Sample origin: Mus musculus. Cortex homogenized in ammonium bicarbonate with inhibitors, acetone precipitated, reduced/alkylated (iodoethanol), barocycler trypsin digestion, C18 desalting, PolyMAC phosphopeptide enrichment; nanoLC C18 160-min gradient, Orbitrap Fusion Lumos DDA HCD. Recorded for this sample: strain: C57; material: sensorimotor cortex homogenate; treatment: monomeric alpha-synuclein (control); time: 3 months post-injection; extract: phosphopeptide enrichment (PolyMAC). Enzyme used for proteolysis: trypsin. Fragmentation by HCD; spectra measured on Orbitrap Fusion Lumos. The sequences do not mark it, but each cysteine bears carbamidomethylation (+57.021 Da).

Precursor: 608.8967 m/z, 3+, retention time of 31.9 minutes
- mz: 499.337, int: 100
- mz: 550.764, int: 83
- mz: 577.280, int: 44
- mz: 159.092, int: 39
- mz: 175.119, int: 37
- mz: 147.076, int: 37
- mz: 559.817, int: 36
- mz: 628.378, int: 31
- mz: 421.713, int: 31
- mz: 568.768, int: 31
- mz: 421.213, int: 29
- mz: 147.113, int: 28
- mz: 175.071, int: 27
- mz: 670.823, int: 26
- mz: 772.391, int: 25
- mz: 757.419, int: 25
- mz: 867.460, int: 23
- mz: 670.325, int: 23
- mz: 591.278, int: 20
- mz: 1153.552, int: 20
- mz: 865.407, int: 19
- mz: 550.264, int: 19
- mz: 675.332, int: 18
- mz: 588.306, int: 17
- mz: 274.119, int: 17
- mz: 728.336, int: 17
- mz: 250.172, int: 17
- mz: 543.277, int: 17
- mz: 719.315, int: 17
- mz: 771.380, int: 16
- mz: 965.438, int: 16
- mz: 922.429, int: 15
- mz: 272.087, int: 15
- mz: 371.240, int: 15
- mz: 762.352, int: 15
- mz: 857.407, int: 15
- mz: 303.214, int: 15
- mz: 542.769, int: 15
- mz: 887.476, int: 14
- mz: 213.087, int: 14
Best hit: SSDWS[Phospho]S[Phospho]EEEEPVRK
Posterior probability: 90%
Other contenders: SS[Phospho]DWSS[Phospho]EEEEPVRK, probability 5%
Positional isomers that this scan does not fully resolve.
Theoretical neutral mass: 1823.6652 Da | Intensity explained: 33% | Cleavages seen: 6 of 13 | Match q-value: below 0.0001 | Neutral mass: 1823.668 Da | Order not shown by the fragments: D3-E8, P11-V12
Fragment assignments (best match):
y4: 499.337
immonium W: 159.092
a2: 147.076
y5: 628.378
y1: 147.113
b2: 175.071
y6: 757.419
y4 2+: 250.172
b3-H2O: 272.087
y2: 303.214
y9-H3PO4 2+: 542.769